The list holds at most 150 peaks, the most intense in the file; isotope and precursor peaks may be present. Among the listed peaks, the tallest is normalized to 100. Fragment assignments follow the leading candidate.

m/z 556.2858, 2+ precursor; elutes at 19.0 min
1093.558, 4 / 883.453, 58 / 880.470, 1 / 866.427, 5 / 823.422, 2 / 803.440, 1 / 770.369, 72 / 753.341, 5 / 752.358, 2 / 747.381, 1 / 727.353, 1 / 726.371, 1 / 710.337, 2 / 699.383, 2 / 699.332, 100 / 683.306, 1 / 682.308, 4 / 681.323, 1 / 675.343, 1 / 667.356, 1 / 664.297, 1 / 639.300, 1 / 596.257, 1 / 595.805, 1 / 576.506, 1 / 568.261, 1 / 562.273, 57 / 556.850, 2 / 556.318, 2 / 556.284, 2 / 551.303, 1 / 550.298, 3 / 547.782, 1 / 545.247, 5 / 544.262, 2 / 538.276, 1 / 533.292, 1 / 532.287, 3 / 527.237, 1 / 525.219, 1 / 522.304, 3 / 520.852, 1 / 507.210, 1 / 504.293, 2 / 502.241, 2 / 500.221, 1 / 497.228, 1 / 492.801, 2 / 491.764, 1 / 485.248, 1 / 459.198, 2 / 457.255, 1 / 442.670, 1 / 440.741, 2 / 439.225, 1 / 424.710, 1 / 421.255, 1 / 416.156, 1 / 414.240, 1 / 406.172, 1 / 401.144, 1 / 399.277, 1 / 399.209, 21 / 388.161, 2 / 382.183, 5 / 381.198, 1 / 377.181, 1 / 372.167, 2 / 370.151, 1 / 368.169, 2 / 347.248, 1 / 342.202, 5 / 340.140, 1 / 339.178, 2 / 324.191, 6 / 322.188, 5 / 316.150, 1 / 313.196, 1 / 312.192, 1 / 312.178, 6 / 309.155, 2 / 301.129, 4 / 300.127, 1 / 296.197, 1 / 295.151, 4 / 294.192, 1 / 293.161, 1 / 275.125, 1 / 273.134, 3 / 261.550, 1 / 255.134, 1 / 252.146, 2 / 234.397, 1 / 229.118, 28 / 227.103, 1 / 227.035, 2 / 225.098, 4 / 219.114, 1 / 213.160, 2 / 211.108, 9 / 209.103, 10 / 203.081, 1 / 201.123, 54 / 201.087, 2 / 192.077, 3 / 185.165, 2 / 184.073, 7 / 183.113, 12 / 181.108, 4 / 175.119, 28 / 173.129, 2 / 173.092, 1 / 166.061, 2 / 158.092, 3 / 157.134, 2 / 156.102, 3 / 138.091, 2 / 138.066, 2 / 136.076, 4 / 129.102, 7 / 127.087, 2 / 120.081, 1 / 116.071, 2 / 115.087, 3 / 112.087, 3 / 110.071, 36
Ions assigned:
m/z 175.119: y1 +R
m/z 312.178: y2 +H
m/z 399.209: y3 +S
m/z 562.273: y4 +Y
m/z 699.332: y5 +H
m/z 770.369: y6 +A
m/z 883.453: y7 +L
m/z 491.764: y8²⁺ +V
m/z 229.118: b2 +EV
m/z 342.202: b3 +L
m/z 550.298: b5 +AH
m/z 158.092: y1-NH3
m/z 295.151: y2-NH3
m/z 381.198: y3-H2O
m/z 382.183: y3-NH3
m/z 544.262: y4-H2O
m/z 545.247: y4-NH3
m/z 681.323: y5-H2O
m/z 682.308: y5-NH3
m/z 752.358: y6-H2O
m/z 753.341: y6-NH3
m/z 866.427: y7-NH3
m/z 211.108: b2-H2O
m/z 324.191: b3-H2O
m/z 532.287: b5-H2O
m/z 201.123: a2
m/z 522.304: a5
m/z 556.284: p²⁺
m/z 181.108: int AH-CO
m/z 185.165: int VL-CO
m/z 209.103: int AH
m/z 213.160: int VL
m/z 225.098: int SH
m/z 273.134: int HY-CO
m/z 301.129: int HY
m/z 322.188: int LAH
m/z 370.151: int HYS-H2O
m/z 372.167: int AHY
m/z 388.161: int HYS
m/z 421.255: int VLAH
m/z 459.198: int AHYS
m/z 485.248: int LAHY
m/z 525.219: int HYSH
m/z 110.071: imm(H)
m/z 112.087: imm(R-NH3)
m/z 136.076: imm(Y)
m/z 533.292: b5-H2O 13C
m/z 551.303: b5 13C
m/z 683.306: y5-NH3 13C
Top hit: EVLAHYSHR - high
Mods: none | Monoisotopic mass: 1110.5570 Da | Precursor error: +0.0 ppm | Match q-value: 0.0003 | Protein's organism: Homo sapiens | Observed mass: 1110.557 Da

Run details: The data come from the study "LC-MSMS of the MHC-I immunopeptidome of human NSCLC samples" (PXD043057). Material from Homo sapiens was analysed. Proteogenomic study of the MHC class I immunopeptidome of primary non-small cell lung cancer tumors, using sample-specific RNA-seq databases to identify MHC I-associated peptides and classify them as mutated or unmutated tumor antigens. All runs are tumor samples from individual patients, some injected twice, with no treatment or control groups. Sample details: material: lung tumor tissue; clinical group: non-small cell lung carcinoma; extract: MHC class I immunoprecipitation (W6/32), eluted peptides. The samples were not digested with a protease. MS instrument: orbitrap.